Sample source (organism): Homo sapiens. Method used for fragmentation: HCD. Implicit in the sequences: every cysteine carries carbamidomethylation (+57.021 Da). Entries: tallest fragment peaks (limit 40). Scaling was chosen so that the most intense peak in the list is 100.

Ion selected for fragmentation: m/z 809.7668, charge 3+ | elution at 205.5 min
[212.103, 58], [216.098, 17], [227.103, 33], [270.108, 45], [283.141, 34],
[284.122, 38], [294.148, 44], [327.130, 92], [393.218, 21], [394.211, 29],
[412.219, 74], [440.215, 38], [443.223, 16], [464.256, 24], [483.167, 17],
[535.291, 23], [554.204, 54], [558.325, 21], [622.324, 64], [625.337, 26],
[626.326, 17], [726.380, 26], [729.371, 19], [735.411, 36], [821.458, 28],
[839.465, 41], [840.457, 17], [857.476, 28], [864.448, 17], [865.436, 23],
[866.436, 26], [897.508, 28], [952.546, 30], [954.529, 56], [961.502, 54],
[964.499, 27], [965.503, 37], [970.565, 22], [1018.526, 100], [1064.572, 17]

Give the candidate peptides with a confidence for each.
TGGVQTVTLIPGDGIGPEISAAVM[Oxidation]K [very high]

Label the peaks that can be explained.
  216.098 b3
  227.103 PE internal
  270.108 PGD internal
  284.122 GPE internal
  294.148 y2
  327.130 PGDG internal
  393.218 y3
  440.215 PGDGI internal
  443.223 b5
  464.256 y4
  535.291 y5
  558.325 y6-CH4SO
  622.324 y6
  625.337 b7-H2O
  726.380 b8-H2O
  729.371 y15++
  735.411 y7
  839.465 b9-H2O
  840.457 b9-NH3
  857.476 b9
  864.448 y8
  897.508 y9-CH4SO
  952.546 b10-H2O
  954.529 y10-CH4SO
  961.502 y9
  970.565 b10
  1018.526 y10

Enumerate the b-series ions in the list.
b3, b5, b9 and b10.

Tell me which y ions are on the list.
y2, y3, y4, y5, y6, y7, y8, y9, y10 and y15.

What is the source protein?
Isocitrate dehydrogenase [NAD] subunit alpha, mitochondrial (IDH3A, P50213), residues 28 to 52.